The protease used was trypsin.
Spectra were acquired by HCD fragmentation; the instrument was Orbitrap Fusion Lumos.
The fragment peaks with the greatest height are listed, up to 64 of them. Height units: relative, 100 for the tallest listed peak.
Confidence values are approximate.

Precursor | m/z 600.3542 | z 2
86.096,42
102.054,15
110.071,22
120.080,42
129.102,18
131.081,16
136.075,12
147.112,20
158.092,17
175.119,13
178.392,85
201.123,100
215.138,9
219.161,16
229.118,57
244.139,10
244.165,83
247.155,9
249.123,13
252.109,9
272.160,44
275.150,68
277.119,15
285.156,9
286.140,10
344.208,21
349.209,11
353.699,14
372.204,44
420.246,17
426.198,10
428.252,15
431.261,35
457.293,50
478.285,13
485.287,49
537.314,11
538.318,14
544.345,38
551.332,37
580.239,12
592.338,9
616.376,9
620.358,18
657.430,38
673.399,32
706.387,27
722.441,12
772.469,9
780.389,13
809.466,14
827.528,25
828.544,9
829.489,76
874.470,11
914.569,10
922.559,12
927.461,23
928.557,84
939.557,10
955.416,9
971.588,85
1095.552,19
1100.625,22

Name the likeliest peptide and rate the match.
VEGSGLLLGNLK [0.99]

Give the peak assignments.
86.096,immonium L/I
102.054,immonium E
129.102,y1-H2O
147.112,y1
201.123,a2
229.118,b2
285.156,int(LGN)
286.140,b3
431.261,y4
544.345,y5
657.430,y6
827.528,y8
914.569,y9
971.588,y10
1100.625,y11